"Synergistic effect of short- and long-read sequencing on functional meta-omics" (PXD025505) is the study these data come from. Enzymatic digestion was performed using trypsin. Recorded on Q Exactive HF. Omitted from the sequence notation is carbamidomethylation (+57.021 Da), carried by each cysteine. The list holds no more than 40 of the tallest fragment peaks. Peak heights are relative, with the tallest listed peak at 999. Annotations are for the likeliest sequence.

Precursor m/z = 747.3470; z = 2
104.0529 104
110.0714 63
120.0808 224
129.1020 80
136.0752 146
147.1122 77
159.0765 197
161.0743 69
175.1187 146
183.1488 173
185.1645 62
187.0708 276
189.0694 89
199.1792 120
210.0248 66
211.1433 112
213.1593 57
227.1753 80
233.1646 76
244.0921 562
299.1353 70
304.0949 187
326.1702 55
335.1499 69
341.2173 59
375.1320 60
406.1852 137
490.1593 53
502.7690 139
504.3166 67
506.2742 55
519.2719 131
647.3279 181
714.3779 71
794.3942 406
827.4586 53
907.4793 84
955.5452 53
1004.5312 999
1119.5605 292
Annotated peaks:
mz,ion
175.1187,y_1
335.1499,y_2
406.1852,y_3
519.2719,y_4
647.3279,y_5
794.3942,y_6
907.4793,y_7
1004.5312,y_8
502.7690,y_8(2+)
1119.5605,y_9
187.0708,b_2
244.0921,b_3
375.1320,b_4
490.1593,b_5
159.0765,a_2
161.0743,GM-CO internal
183.1488,PI-CO internal
189.0694,GM internal
211.1433,PI internal
304.0949,GMN[Deamidated] internal
326.1702,N[Deamidated]PI internal
104.0529,imm(M)
120.0808,imm(F)
Likeliest peptide: DAGMN[Deamidated]PIFQLACR - 99%
Precursor mass error: -0.6 ppm; Cleavages seen: 11 of 12; Measured neutral mass: 1492.679 Da; Residues whose order the peaks leave open: D1-A2